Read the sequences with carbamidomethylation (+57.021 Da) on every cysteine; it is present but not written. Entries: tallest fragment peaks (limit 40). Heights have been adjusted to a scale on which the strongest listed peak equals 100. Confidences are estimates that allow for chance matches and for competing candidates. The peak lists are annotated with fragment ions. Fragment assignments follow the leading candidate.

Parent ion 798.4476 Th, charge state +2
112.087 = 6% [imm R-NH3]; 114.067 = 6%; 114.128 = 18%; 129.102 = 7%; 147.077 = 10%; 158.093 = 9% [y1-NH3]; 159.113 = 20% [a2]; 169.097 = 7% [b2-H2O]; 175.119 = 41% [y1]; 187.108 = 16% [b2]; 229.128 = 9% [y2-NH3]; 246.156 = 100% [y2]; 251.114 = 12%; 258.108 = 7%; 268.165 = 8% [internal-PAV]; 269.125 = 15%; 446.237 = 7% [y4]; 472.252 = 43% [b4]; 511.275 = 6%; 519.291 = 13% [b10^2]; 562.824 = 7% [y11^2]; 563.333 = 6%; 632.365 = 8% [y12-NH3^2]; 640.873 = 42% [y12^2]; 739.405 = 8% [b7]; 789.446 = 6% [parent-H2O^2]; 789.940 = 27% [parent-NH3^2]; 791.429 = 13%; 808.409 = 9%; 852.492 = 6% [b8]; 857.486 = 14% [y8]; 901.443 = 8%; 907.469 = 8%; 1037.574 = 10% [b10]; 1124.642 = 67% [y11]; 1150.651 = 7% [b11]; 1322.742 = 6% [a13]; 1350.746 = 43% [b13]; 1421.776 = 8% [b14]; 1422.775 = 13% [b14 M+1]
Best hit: SVERPAVINAIAEAR [very high, 99%]
Modified residues: none; Elemental formula: C68H118N22O22; Theoretical neutral mass: 1594.8791 Da; Matched intensity: 82%; Backbone bonds with an ion: 9 of 14; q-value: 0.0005; Organism: Burkholderia thailandensis; Neutral mass: 1594.881 Da; Order not shown by the fragments: S1-V2, P5-V7, N9-A10, A12-E13

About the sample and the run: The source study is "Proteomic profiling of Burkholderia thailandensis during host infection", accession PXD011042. Species listed for the study: Homo sapiens and Burkholderia thailandensis. The sample: extract: total lysate (input); fraction: gel band 9. Digestion enzyme: trypsin. Spectra from Q Exactive.